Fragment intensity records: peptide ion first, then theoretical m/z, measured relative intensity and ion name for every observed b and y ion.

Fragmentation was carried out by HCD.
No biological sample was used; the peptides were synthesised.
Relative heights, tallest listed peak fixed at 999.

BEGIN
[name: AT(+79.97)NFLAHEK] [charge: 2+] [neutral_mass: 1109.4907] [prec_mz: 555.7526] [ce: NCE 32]
      Peak    peak_mz         RA assignment
         1    147.113        200         y1
         2    253.058         30         b2
         3    276.155        270         y2
         4    372.706         40       y6++
         5    413.214        470         y3
         6    429.727         40       y7++
         7    484.251        999         y4
         8    597.336        889         y5
         9    744.404        709         y6
        10    858.447        320         y7
END

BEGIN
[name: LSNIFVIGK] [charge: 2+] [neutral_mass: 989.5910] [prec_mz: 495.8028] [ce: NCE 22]
      Peak    peak_mz         RA assignment
         1    147.113        120         y1
         2    201.123        539         b2
         3    204.134        240         y2
         4    315.166        220         b3
         5    317.218        170         y3
         6    395.745        140       y7++
         7    416.287         70         y4
         8    428.250        160         b4
         9    563.355        619         y5
        10    676.439        250         y6
        11    790.482        999         y7
        12    877.514        539         y8
END

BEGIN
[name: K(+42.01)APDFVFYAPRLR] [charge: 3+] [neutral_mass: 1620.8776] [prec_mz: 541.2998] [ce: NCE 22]
      Peak    peak_mz         RA assignment
         1    242.150        140         b2
         2    584.835         30       y9++
         3    690.875        999      y11++
         4    726.393         50      y12++
END

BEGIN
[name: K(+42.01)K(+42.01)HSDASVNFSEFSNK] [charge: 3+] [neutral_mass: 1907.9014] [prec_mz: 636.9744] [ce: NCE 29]
      Peak    peak_mz         RA assignment
         1    147.113         70         y1
         2    171.113         10       b2++
         3    261.156        110         y2
         4    340.672        290       b5++
         5    341.218         70         b2
         6    348.188        240         y3
         7    376.190        270       b6++
         8    419.706        500       b7++
         9    429.703         70       y7++
        10    469.241         80       b8++
        11    478.277         80         b3
        12    486.725         20       y8++
        13    495.256        340         y4
        14    526.262        210       b9++
        15    565.309         40         b4
        16    599.796        220      b10++
        17    624.299        340         y5
        18    680.336        160         b5
        19    711.331        999         y6
        20    751.373        380         b6
        21    838.405        719         b7
        22    858.399        589         y7
        23    937.474        250         b8
        24    972.442        959         y8
        25   1051.517        270         b9
        26   1071.510         70         y9
        27   1158.543         20        y10
END

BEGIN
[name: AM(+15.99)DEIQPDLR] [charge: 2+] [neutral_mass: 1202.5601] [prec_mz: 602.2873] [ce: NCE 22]
      Peak    peak_mz         RA assignment
         1    175.119         60         y1
         2    219.080        300         b2
         3    288.203        220         y2
         4    334.107        130         b3
         5    403.230         20         y3
         6    463.149        290         b4
         7    500.283        999         y4
         8    566.769        110       y9++
         9    576.233        280         b5
        10    628.341        539         y5
        11    704.292        370         b6
        12    741.425        320         y6
        13    870.468        120         y7
        14    916.372         40         b8
        15    985.495        639         y8
        16   1029.456         30         b9
END

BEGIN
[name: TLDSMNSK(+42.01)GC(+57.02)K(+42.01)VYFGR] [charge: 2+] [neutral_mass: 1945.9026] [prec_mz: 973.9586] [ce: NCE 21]
      Peak    peak_mz         RA assignment
         1    175.119         90         y1
         2    215.139         60         b2
         3    232.140        519         y2
         4    330.166         70         b3
         5    379.209        509         y3
         6    417.198         80         b4
         7    542.272        999         y4
         8    548.238         70         b5
         9    641.341        300         y5
        10    662.281        120         b6
        11    700.343         70      y11++
        12    749.313         80         b7
        13    765.863        100      y12++
        14    809.379        230      y13++
        15    811.446        140         y6
        16    858.392         70      b14++
        17    866.893        320      y14++
        18    919.419        190         b8
        19    923.435         20      y15++
        20    971.477        160         y7
        21    976.440         50         b9
        22   1028.498        899         y8
        23   1136.471         50        b10
        24   1198.604        260         y9
        25   1285.636        360        y10
        26   1306.577         90        b11
        27   1399.679        380        y11
        28   1405.645        370        b12
        29   1530.719         60        y12
        30   1568.708        160        b13
        31   1617.751         40        y13
        32   1715.777        140        b14
        33   1732.778         50        y14
        34   1772.798         10        b15
END

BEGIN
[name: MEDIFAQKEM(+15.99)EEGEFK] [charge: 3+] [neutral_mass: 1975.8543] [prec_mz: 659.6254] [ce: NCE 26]
      Peak    peak_mz         RA assignment
         1    147.113         30         y1
         2    261.090        350         b2
         3    294.181        120         y2
         4    376.117        460         b3
         5    480.245         40         y4
         6    489.201         80         b4
         7    571.755         70       y9++
         8    609.288         30         y5
         9    635.785        100      y10++
        10    636.270         70         b5
        11    671.303        420      y11++
        12    738.330         30         y6
        13    744.837        999      y12++
        14    801.379        250      y13++
        15    858.893        989      y14++
        16    885.366         40         y7
        17    923.414        450      y15++
        18   1014.408         70         y8
        19   1142.503         50         y9
END

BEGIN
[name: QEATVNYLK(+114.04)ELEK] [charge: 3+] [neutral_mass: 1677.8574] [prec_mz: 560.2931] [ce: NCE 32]
      Peak    peak_mz         RA assignment
         1    147.113        400         y1
         2    258.108         80         b2
         3    276.155        110         y2
         4    329.146         60         b3
         5    380.714         50       y5++
         6    389.239        160         y3
         7    430.193         90         b4
         8    437.256        120       y6++
         9    518.282        310         y4
        10    518.787        130       y7++
        11    529.262         60         b5
        12    575.809         90       y8++
        13    643.305        150         b6
        14    760.420        999         y5
        15    806.368         30         b7
        16    873.504        539         y6
        17   1036.567        280         y7
        18   1150.610        190         y8
END

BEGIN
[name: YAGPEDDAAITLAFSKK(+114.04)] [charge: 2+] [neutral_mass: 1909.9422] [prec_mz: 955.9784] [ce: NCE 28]
      Peak    peak_mz         RA assignment
         1    235.108         60         b2
         2    261.156        240         y1
         3    292.129         50         b3
         4    389.251        210         y2
         5    476.283        440         y3
         6    518.225         60         b5
         7    623.351        500         y4
         8    633.251         90         b6
         9    694.388        589         y5
        10    748.278        110         b7
        11    807.472        280         y6
        12    810.417        509      y14++
        13    819.316         80         b8
        14    838.928        799      y15++
        15    874.447        200      y16++
        16    890.353        140         b9
        17    908.520        999         y7
        18   1003.437        150        b10
        19   1021.604        509         y8
        20   1092.641        380         y9
        21   1104.484         60        b11
        22   1163.678        270        y10
        23   1217.568         60        b12
        24   1278.705        200        y11
        25   1288.606         70        b13
        26   1393.732        170        y12
        27   1435.674         20        b14
        28   1522.775         60        y13
        29   1619.828         30        y14
        30   1676.849         70        y15
END

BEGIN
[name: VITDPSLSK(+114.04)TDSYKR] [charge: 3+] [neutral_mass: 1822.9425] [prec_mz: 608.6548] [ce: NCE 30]
      Peak    peak_mz         RA assignment
         1    175.119         50         y1
         2    213.160        150         b2
         3    314.207         10         b3
         4    549.781         20       y8++
         5    553.309         50         y4
         6    606.323         50       y9++
         7    649.839         50      y10++
         8    668.336         30         y5
         9    698.365        999      y11++
        10    755.878        110      y12++
        11    769.384         60         y6
        12    806.402        480      y13++
        13    825.423         10      b14++
        14    862.944         60      y14++
        15   1011.522         30         y7
        16   1098.554        100         y8
        17   1211.638         30         y9
        18   1298.670         20        y10
        19   1395.723         20        y11
END

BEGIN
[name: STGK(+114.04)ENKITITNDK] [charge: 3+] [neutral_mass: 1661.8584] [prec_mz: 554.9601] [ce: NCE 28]
      Peak    peak_mz         RA assignment
         1    147.113         30         y1
         2    189.087        200         b2
         3    262.140         20         y2
         4    346.185         20       y6++
         5    376.183         50         y3
         6    430.217        170       b7++
         7    477.230        250         y4
         8    486.759        130       b8++
         9    523.796         30       y9++
        10    537.283         90       b9++
        11    590.314        240         y5
        12    593.825         20      b10++
        13    617.289         50         b5
        14    691.362        999         y6
        15    701.370         10      b12++
        16    709.386         60      y11++
        17    737.897        709      y12++
        18    788.420         80      y13++
        19    804.446        200         y7
        20    859.427         90         b7
        21    972.511         20         b8
        22   1073.559         10         b9
END

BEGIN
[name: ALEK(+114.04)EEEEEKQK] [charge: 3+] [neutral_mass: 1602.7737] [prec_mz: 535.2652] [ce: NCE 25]
      Peak    peak_mz         RA assignment
         1    147.113         20         y1
         2    185.128        190         b2
         3    314.171         20         b3
         4    395.701         30       y6++
         5    403.266         20         y3
         6    460.222         20       y7++
         7    524.743         50       y8++
         8    532.309         20         y4
         9    556.309         20         b4
        10    645.812        210       y9++
        11    661.352         40         y5
        12    685.352         20         b5
        13    710.334        999      y10++
        14    766.876        140      y11++
        15   1048.479         20         y8
END

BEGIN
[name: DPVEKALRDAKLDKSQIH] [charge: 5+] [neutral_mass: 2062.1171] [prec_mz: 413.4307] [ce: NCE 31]
      Peak    peak_mz         RA assignment
         1    156.077        999         y1
         2    213.087        100         b2
         3    242.629         30       y4++
         4    269.161        140         y2
         5    280.824         30      y7+++
         6    306.677        120       y5++
         7    312.155         40         b3
         8    323.522         60      y8+++
         9    347.201        679      y9+++
        10    364.190        170       y6++
        11    397.219         40         y3
        12    420.732        470       y7++
        13    437.577         10     y11+++
        14    441.198         20         b4
        15    446.258         40     b12+++
        16    455.261        380       b8++
        17    475.272         60     y12+++
        18    484.251        260         y4
        19    484.780         90       y8++
        20    498.951        180     y13+++
        21    512.775        100       b9++
        22    520.298         70       y9++
        23    527.298         30     b14+++
        24    541.649        180     y14+++
        25    577.812         10      y10++
        26    584.664        200     y15+++
        27    612.346        110         y5
        28    617.686         70     y16+++
        29    668.883         20      b12++
        30    712.404         10      y12++
        31    727.373         90         y6
        32    747.923         40      y13++
        33    790.444         10      b14++
        34    840.457         30         y7
END